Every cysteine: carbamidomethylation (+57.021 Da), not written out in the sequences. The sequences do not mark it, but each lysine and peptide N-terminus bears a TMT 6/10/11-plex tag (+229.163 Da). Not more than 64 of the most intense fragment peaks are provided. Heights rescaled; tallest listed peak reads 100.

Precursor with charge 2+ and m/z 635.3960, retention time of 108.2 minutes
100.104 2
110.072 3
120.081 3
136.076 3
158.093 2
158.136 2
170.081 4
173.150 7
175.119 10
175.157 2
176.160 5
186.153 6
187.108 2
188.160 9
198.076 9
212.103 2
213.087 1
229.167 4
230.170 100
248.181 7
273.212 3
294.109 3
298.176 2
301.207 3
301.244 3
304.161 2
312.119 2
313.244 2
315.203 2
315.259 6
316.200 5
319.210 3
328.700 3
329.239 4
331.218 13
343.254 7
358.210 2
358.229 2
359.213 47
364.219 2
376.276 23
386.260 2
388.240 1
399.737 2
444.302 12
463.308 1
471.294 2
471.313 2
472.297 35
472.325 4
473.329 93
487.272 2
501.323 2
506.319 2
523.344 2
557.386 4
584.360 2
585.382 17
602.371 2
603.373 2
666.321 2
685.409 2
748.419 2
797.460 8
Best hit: EIIPDPK - 80%; else something unlisted - 20%
Observed mass: 1268.777 Da
Fragment assignments:
213.087	int PD
230.170	cleaved tag
331.218	a1
359.213	b1
376.276	y1
444.302	a2
472.297	b2
473.329	y2
557.386	a3
585.382	b3
685.409	y4
797.460	b5

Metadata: Digestion enzyme: trypsin. Tandem mass spectra were obtained on Q Exactive HF by means of HCD fragmentation.